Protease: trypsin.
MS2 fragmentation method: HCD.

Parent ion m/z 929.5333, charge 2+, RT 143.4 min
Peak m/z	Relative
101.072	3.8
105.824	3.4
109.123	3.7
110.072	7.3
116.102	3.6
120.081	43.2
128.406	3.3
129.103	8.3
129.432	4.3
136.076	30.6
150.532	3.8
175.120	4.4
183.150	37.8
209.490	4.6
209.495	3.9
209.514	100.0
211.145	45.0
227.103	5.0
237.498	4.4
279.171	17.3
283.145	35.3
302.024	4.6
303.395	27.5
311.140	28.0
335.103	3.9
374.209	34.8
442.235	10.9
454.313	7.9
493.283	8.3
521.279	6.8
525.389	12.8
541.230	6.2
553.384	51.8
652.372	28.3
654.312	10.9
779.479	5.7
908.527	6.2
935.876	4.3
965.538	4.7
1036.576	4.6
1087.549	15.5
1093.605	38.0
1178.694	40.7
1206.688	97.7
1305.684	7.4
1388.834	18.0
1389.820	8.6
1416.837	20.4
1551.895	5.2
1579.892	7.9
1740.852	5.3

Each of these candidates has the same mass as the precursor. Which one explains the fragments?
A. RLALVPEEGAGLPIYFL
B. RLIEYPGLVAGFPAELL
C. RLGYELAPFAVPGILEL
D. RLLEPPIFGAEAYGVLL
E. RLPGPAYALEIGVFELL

Candidate A.

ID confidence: 99%
Fragment assignments:
* 279.171 = y2 +FL
* 442.235 = y3 +Y
* 652.372 = y5 +PI
* 1305.684 = y12
* 454.313 = b4
* 553.384 = b5 +V
* 779.479 = b7 +PE
* 908.527 = b8 +E
* 965.538 = b9 +G
* 1036.576 = b10 +A
* 1093.605 = b11 +G
* 1206.688 = b12 +L
* 1416.837 = b14 +PI
* 1579.892 = b15 +Y
* 525.389 = a5
* 1178.694 = a12
* 1388.834 = a14
* 1551.895 = a15
* 183.150 = internal LP-CO
* 211.145 = internal LP
* 227.103 = internal PE
* 283.145 = internal YF-CO
* 311.140 = internal YF
* 374.209 = internal PIY
* 521.279 = internal PIYF
* 541.230 = internal PEEGAG
* 120.081 = imm(F)
* 136.076 = imm(Y)